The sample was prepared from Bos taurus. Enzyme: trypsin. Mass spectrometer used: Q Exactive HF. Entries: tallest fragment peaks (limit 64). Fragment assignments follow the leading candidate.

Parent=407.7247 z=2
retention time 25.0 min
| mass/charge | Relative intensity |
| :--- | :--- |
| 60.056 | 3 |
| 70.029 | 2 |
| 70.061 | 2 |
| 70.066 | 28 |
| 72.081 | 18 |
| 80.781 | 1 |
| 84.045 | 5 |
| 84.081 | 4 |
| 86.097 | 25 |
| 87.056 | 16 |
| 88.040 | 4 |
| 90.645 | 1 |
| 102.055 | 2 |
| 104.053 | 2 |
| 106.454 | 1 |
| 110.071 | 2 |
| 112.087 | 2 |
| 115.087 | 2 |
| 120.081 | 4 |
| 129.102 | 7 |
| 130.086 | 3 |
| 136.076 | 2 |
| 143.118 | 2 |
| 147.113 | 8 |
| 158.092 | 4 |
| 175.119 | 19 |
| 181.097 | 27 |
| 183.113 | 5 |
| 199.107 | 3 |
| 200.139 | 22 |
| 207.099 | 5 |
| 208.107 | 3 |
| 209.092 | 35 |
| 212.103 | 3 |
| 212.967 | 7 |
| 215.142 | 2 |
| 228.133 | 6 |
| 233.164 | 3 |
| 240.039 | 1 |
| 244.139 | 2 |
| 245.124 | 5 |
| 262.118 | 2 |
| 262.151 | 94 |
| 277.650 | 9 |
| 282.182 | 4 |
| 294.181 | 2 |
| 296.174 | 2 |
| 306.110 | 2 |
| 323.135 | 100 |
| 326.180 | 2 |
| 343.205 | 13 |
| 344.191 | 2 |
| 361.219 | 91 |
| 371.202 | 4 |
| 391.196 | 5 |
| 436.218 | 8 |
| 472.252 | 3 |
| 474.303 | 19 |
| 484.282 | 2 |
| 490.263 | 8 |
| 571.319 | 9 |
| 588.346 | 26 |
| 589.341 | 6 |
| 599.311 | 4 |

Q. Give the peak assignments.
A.
70.07,immonium P
72.08,immonium V
84.05,immonium E-18
86.10,immonium L/I
87.06,immonium N
102.06,a1
112.09,immonium R-17
158.09,y1-17
175.12,y1
199.11,a2
200.14,internal NL-28
209.09,b2-18
212.10,internal PN
228.13,internal NL
244.14,y2-18
245.12,y2-17
262.15,y2
323.14,b3-18
343.21,y6^2
344.19,y3-17
361.22,y3
436.22,b4-18
474.30,y4
571.32,y5-17
588.35,y5

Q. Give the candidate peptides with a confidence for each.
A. {"EPNLVSR": "99%"}

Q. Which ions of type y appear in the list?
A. y1, y2, y3, y4, y5 and y6.

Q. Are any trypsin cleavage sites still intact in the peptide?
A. None were missed.

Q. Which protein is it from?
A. Aldehyde dehydrogenase family 16 member A1 (ALDH16A1, A6QR56), residues 601 to 607.